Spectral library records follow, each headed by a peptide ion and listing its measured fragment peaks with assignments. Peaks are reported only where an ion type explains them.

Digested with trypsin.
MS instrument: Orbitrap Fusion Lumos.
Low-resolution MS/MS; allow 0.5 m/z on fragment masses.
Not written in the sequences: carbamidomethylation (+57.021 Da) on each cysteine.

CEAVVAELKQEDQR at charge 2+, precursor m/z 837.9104
133.08 <5.3> = a1
175.20 <4.1> = y1
262.08 <11.6> = a2
272.13 <3.4> = b2-18
286.15 <2.7> = y2-17
290.07 <43.8> = b2
303.22 <67.0> = y2
333.08 <2.9> = a3
343.10 <4.3> = b3-18
361.10 <100.0> = b3
418.21 <4.0> = y3
432.21 <17.0> = a4
442.21 <4.7> = b4-18
458.63 <3.2> = y7(2+)
460.20 <33.5> = b4
531.21 <6.4> = a5
541.32 <2.9> = b5-18
547.29 <5.8> = y4
559.11 <9.3> = b5 or y9(2+)
608.37 <5.5> = y10(2+)
675.25 <11.0> = y5
693.38 <2.8> = y12(2+)
803.38 <25.9> = y6
829.03 <2.5> = precursor-18(2+)
916.44 <18.4> = y7
1116.45 <3.8> = y9
1215.58 <5.9> = y10
ID confidence: 99%